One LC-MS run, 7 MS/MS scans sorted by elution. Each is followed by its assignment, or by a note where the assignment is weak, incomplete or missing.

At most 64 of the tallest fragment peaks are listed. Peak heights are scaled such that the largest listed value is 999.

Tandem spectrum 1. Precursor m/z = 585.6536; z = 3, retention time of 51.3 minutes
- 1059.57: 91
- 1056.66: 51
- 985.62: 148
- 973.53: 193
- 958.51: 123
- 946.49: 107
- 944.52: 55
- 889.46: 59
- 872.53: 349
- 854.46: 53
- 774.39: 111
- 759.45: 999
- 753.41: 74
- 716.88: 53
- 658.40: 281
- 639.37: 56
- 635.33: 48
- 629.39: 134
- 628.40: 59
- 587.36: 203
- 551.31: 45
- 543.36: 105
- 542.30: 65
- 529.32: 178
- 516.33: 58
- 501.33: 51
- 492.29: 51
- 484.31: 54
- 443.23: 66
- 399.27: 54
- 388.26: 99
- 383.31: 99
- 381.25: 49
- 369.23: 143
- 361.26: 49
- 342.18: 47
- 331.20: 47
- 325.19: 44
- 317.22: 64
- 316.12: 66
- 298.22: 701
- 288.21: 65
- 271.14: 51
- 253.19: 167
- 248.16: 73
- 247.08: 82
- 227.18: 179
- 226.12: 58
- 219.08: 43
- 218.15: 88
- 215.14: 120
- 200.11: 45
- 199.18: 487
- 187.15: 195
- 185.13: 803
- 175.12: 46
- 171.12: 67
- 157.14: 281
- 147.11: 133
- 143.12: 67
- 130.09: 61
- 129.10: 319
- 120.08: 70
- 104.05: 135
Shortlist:
#1 KVMGIVN(+0.98)GTTNFMLTK (prob. 0.90)
Formula: C77H131N19O23S2
Backbone bonds with an ion: 8 of 15
Measured neutral mass: 1753.939 Da
Ion assignments: imm(M) 104.05 | imm(F) 120.08 | y1-H2O 129.10 | y1-NH3 130.09 | y1 147.11 | y2 248.16 | y4 492.29 | a5 501.33 | b5 529.32 | b6 628.40 | y5 639.37 | y6 753.41 | y7 854.46

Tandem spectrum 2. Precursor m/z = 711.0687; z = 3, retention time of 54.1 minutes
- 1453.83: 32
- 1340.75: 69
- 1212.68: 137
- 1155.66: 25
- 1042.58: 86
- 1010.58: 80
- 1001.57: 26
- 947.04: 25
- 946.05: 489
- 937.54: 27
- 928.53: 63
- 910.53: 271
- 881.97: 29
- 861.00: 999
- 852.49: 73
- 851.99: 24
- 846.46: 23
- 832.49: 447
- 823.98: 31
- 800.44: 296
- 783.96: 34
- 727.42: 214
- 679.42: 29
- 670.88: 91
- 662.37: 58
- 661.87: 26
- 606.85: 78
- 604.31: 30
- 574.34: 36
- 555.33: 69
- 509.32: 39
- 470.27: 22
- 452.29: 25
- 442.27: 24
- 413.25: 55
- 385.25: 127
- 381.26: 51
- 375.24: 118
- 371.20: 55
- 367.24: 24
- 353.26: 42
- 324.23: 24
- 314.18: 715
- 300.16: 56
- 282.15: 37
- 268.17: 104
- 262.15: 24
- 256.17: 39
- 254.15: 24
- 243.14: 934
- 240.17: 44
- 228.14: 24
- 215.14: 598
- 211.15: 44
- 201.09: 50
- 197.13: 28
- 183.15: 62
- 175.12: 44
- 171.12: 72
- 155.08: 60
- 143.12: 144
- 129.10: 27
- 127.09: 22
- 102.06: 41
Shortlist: unidentified
Measured neutral mass: 2130.184 Da

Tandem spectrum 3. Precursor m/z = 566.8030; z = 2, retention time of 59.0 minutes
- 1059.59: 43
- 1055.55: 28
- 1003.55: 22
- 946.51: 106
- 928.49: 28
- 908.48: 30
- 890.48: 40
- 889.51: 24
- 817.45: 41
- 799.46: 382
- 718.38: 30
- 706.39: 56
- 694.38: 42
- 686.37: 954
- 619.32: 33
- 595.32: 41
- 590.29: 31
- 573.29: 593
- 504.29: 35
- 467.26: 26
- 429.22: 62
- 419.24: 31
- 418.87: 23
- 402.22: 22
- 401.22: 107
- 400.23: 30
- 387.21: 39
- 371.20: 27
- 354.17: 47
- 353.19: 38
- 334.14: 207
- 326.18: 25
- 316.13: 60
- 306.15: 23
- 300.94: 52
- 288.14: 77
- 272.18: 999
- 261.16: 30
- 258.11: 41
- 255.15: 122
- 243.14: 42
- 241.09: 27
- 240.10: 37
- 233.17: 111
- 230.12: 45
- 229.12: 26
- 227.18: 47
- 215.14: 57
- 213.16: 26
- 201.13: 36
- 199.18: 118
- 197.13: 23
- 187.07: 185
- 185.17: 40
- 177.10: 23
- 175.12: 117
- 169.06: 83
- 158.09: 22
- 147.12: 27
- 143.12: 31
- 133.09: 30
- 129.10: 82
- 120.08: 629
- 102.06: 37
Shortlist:
#1 EGFLLD(-18.01)GFPR (prob. 0.85)
Formula: C54H77N13O14
Backbone bonds with an ion: 7 of 9
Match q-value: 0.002
Measured neutral mass: 1131.591 Da
Ion assignments: a1 102.06 | imm(F) 120.08 | y1-NH3 158.09 | b2-H2O 169.06 | y1 175.12 | b2 187.07 | LL-CO internal 199.18 | LL internal 227.18 | FL-CO internal 233.17 | y2-NH3 255.15 | FL internal 261.16 | y2 272.18 | a3 306.15 | b3-H2O 316.13 | b3 334.14 | y7++ 400.23 | y3-NH3 402.22 | b4-H2O 429.22 | y5 573.29 | y6 686.37 | y7 799.46 | y9 1003.55

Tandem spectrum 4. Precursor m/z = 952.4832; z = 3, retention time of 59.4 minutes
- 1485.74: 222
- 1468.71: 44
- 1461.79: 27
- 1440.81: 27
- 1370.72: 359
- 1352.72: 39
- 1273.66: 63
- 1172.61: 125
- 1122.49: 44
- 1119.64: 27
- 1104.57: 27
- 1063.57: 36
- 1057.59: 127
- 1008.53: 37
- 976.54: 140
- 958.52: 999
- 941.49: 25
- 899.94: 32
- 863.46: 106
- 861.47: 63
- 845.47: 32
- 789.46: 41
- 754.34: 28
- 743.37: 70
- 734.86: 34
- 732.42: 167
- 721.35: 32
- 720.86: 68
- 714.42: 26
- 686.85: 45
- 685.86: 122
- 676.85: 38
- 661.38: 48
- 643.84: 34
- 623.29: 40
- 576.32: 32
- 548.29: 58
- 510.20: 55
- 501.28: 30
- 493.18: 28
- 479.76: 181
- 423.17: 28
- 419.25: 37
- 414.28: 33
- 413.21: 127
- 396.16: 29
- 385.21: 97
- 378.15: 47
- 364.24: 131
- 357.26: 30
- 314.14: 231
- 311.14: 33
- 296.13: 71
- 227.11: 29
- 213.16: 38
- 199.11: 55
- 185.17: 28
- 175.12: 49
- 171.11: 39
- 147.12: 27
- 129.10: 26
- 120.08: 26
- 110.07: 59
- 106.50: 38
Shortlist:
#1 LLHPDGVMLSNGPGN(-17.03)PTDVPEALEMIR (prob. 0.35)
#2 LLHPDGVMLSN(-17.03)GPGNPTDVPEALEMIR (prob. 0.35)
Too few site-determining ions to place the modification firmly.
Measured neutral mass: 2854.428 Da
Ion assignments (best match): imm(H) 110.07 | PT-CO internal 171.11 | y1 175.12 | PT internal 199.11 | PE internal 227.11 | N(-17.03)PT internal 296.13 | PTD internal 314.14 | b3 364.24 | PTDV internal 413.21 | y3 419.25 | y8++ 479.76 | y4 548.29 | b5 576.32 | y5 661.38 | y12-H2O++ 676.85 | y12++ 685.86 | b7 732.42 | b15-NH3++ 734.86 | b15++ 743.37 | y7 861.47 | b8 863.46 | b18++ 899.94 | y8-NH3 941.49 | y8 958.52 | b9 976.54 | y9 1057.59 | b10 1063.57 | y10 1172.61 | y11 1273.66 | y12-H2O 1352.72 | y12 1370.72 | b15-NH3 1468.71 | b15 1485.74

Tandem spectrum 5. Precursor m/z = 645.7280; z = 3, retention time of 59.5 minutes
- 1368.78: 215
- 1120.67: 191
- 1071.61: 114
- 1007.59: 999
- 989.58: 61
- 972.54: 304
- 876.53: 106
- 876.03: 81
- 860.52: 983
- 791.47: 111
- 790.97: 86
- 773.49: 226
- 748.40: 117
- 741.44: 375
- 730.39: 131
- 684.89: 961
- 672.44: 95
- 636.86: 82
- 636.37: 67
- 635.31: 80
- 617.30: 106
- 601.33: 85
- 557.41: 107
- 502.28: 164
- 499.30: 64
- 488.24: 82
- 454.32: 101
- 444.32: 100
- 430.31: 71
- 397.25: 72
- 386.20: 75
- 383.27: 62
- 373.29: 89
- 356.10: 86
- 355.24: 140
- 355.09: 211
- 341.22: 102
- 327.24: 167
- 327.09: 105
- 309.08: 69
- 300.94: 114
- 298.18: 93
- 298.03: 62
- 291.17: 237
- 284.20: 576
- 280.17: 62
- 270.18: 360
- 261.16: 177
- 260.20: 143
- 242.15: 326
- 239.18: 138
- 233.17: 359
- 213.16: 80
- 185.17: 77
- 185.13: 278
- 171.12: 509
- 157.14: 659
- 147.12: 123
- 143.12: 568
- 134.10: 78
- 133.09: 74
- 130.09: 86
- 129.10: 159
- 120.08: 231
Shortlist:
#1 AIGLVLPSLVGK(+57.02)LDGAAQR (prob. 0.75)
Measured neutral mass: 1934.162 Da
Ion assignments: a2 157.14 | b2 185.13 | b3 242.15 | GLV internal 270.18 | LPS-H2O internal 280.17 | IGL internal 284.20 | LPS internal 298.18 | a4 327.24 | b4 355.24 | IGLV internal 383.27 | VLPS internal 397.25 | y5 502.28 | y12++ 636.37 | y12++ iso1 636.86 | y13++ 684.89 | y7 730.39 | y14++ 741.44 | y15++ 790.97 | y17++ 876.03 | y17++ iso1 876.53 | y9 972.54 | y10 1071.61 | y13 1368.78

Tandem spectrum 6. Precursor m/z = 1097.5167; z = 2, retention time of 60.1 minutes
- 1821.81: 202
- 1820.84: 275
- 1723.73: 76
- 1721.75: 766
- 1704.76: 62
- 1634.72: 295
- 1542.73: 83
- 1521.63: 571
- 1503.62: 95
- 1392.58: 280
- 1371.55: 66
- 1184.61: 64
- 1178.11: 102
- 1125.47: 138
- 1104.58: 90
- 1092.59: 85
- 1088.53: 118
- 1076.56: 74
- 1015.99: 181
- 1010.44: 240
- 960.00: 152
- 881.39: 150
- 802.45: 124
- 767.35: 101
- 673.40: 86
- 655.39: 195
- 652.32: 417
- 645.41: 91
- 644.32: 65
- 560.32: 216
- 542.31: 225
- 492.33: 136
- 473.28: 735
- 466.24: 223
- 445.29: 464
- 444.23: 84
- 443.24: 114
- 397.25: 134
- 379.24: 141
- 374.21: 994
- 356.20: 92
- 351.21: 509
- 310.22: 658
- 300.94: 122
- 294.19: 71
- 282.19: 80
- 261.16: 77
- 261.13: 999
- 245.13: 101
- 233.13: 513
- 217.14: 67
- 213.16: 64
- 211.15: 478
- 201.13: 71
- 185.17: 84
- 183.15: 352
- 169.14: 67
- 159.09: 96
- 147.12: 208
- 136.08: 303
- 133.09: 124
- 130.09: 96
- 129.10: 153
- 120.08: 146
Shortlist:
#1 YPIVSIED(-18.01)GLDENDWDGFK (prob. 0.85)
Formula: C100H140N22O34
Backbone bonds with an ion: 16 of 18
Measured neutral mass: 2193.019 Da
Ion assignments: imm(F) 120.08 | y1-H2O 129.10 | y1-NH3 130.09 | imm(Y) 136.08 | y1 147.12 | imm(W) 159.09 | PI-CO internal 183.15 | IV-CO internal 185.17 | SI internal 201.13 | PI internal 211.15 | IV internal 213.16 | a2 233.13 | b2 261.13 | y2 294.19 | PIV internal 310.22 | y3 351.21 | b3-H2O 356.20 | b3 374.21 | PIVS internal 397.25 | a4 445.29 | y4 466.24 | b4 473.28 | b5-H2O 542.31 | b5 560.32 | a6 645.41 | y5 652.32 | b6-H2O 655.39 | b6 673.40 | y6 767.35 | b7 802.45 | y7 881.39 | y8 1010.44 | y18++ 1015.99 | y9 1125.47 | b11 1184.61 | y12 1392.58 | y13-H2O 1503.62 | y13 1521.63 | b14 1542.73 | y14 1634.72 | y15 1721.75 | y16 1820.84

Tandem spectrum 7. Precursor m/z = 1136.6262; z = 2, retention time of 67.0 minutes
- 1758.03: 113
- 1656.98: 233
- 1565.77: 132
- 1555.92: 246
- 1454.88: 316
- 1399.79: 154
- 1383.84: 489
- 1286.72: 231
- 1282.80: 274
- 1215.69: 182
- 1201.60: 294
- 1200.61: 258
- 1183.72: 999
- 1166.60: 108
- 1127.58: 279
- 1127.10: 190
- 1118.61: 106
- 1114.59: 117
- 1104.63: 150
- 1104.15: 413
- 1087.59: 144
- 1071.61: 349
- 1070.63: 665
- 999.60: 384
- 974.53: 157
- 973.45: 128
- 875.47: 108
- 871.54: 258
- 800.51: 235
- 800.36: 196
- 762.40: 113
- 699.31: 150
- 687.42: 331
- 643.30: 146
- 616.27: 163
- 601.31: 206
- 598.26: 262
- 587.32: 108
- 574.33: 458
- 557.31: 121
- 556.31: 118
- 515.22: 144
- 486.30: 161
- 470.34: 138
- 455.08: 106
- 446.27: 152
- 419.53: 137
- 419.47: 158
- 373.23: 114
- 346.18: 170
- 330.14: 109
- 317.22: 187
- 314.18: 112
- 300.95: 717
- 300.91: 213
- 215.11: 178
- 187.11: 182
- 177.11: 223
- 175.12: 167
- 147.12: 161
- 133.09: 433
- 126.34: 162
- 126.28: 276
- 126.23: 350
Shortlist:
#1 DVAGDGTTTATVLAQALIQEGLK (prob. 0.99)
Formula: C97H166N26O36
Backbone bonds with an ion: 17 of 22
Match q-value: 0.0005
Measured neutral mass: 2271.238 Da
Ion assignments: y1 147.12 | a2 187.11 | b2 215.11 | y3 317.22 | y4 446.27 | b6 515.22 | y5-H2O 556.31 | y5-NH3 557.31 | y5 574.33 | b7-H2O 598.26 | b7 616.27 | y6 687.42 | b8-H2O 699.31 | b9-H2O 800.36 | y7 800.51 | y8 871.54 | y9 999.60 | y10 1070.63 | y11 1183.72 | y12 1282.80 | y13 1383.84 | y14 1454.88 | y15 1555.92 | y16 1656.98 | y17 1758.03

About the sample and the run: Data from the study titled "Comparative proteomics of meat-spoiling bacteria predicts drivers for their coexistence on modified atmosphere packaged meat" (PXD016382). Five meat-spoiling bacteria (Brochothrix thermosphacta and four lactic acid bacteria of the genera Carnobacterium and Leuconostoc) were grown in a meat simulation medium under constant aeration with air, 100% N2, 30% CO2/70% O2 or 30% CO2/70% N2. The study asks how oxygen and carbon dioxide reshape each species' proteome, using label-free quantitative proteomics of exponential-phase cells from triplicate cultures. Recorded for this sample: material: bacterial cells; medium: meat simulation medium; time: exponential growth phase. Protein digestion was performed with trypsin. Setup: Q Exactive HF-X, HCD.